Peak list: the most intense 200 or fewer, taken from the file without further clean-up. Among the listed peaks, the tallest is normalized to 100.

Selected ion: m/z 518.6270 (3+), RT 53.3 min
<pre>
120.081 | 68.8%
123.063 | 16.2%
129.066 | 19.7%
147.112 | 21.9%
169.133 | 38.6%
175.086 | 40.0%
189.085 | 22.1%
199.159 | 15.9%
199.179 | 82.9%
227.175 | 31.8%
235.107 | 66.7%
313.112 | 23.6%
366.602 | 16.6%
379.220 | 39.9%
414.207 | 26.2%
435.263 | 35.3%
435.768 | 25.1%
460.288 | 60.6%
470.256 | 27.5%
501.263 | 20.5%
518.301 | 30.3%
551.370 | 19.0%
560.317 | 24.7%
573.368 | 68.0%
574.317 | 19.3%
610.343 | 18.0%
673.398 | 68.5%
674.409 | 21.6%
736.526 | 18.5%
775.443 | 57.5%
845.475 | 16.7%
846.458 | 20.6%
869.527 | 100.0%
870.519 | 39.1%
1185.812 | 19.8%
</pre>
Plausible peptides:
#1 IIENSQPVLNWLK: near certain
Chemical formula: C72H116N18O20 | Precursor mass error: -1.4 ppm | Matched intensity: 34% | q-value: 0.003 | Protein: Eukaryotic translation initiation factor 5 (C37C3.2, Q22918)
Fragment matches:
147.112,y1 +K
560.317,y4 +NWL
673.398,y5 +L
869.527,y7 +PV
435.263,y7++
227.175,b2 +II
470.256,b4 +EN
199.179,a2
435.768,y7++ 13C

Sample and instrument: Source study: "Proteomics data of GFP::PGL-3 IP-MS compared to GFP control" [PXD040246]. The biological material was derived from Caenorhabditis elegans. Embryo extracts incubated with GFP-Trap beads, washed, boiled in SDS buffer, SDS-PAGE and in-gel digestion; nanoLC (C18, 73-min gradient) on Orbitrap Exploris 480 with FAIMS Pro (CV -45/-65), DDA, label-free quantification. Sample details: material: embryos; treatment: heat stress (26 °C); extract: GFP-Trap immunoprecipitation. Peptides were produced with trypsin as the protease. The fragmentation method was HCD, and the measurements were made on Orbitrap Exploris 480.